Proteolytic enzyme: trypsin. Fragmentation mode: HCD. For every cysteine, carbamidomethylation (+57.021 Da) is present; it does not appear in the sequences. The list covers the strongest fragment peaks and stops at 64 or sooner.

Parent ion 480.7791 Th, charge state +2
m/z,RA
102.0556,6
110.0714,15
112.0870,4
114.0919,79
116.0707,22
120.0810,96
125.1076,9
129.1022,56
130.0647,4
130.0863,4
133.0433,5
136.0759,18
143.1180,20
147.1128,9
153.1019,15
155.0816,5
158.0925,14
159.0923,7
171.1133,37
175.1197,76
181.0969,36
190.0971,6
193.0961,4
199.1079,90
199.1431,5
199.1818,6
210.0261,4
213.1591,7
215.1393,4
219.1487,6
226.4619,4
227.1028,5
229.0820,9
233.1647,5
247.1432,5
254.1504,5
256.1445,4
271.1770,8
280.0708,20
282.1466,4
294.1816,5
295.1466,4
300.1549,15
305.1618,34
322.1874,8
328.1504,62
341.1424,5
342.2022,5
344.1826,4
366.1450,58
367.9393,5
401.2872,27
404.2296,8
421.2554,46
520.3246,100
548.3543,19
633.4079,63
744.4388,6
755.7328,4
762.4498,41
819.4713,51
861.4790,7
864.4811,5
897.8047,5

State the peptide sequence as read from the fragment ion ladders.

The precursor at m/z 480.7791 with charge 2+ has a neutral mass of 959.544 Da.

y ladder (C-terminus first), start = water + proton (19.018):
y1 175.1197: +156.1019 = R
y2 322.1874: +147.0677 = F
y3 421.2554: +99.0680 = V
y4 520.3246: +99.0692 = V
y5 633.4079: +113.0833 = L/I
y6 762.4498: +129.0419 = E
y7 819.4713: +57.0215 = G
MH+ exceeds the last y ion by 141.08, corresponding to V with the terminal +42.01

b series, reading in from the N-terminus, initial value a proton (1.007):
b2 199.1079: +198.1006 = a mass that would fit P + T
b3 328.1504: +129.0425 = E

So the match is (ac)-VGEIVVFR, and its mass works out to 959.544 Da. Note that the steps do not separate L from I.

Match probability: 99%
Peak labels: 102.06 = Imm-E | 112.09 = Imm-R-NH3 | 114.09 = a1 | 120.08 = Imm-F | 158.09 = y1-NH3 | 171.11 = a2 | 175.12 = y1 | 181.10 = b2-H2O | 199.11 = b2 | 199.14 = internal VV | 213.16 = internal IV | 219.15 = internal VF-CO | 247.14 = internal VF | 300.15 = a3 | 305.16 = y2-NH3 | 322.19 = y2 | 328.15 = b3 | 342.20 = internal EIV | 404.23 = y3-NH3 | 421.26 = y3 | 520.32 = y4 | 633.41 = y5 | 744.44 = y6-H2O | 762.45 = y6 | 819.47 = y7